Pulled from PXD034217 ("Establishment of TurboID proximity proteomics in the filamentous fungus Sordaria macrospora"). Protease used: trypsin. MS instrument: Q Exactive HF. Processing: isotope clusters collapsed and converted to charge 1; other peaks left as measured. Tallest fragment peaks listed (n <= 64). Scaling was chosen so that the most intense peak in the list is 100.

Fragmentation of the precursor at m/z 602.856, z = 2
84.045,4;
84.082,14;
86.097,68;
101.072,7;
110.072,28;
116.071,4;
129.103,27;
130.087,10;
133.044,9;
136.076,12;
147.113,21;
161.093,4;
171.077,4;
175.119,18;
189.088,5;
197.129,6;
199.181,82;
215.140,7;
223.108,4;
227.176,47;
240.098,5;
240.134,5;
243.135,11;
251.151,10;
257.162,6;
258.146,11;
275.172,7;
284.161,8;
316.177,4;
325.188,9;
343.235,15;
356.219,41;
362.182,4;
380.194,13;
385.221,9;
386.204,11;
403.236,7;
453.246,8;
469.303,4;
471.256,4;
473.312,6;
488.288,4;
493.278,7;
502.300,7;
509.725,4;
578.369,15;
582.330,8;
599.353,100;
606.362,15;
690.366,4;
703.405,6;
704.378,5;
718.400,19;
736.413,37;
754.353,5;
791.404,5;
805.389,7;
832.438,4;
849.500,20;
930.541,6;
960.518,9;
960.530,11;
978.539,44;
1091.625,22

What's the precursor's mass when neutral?
M = (m/z − 1.00728) × 2 = 1203.697 Da.

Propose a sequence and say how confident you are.
IIELHPVQQK (prob. 0.99)

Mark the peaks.
599.353 [y5], 199.181 [a2], 86.097 [immonium L/I], 227.176 [b2], 978.539 [y8], 356.219 [b3], 736.413 [y6], 110.072 [immonium H], 129.103 [y1-H2O], 1091.625 [y9], 147.113 [y1], 849.500 [y7], 606.362 [b5], 578.369 [a5], 84.082 [immonium K-NH3], 380.194 [int. ELH], 386.204 [y3-NH3], 960.530 [y8-H2O], 243.135 [int. IE], 258.146 [y2-NH3], 130.087 [y1-NH3], 251.151 [int. LH], 325.188 [int. PVQ], 385.221 [y3-H2O], 582.330 [y5-NH3], 453.246 [int. PVQQ], 502.300 [y4], 493.278 [int. IELH], 101.072 [immonium Q], 215.140 [int. IE-CO], 275.172 [y2], 257.162 [y2-H2O], 930.541 [b8], 197.129 [int. PV], 84.045 [immonium E-H2O], 362.182 [int. ELH-H2O], 469.303 [b4]

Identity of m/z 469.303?
The annotation at m/z 469.303 is b4, which stands for the first 4 residues (IIEL), charge 1+.

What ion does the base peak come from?
Ion: y5. m/z: 599.353. Corresponds to the last 5 residues (PVQQK), charge 1+.

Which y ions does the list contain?
y1, y2, y4, y5, y6, y7, y8 and y9.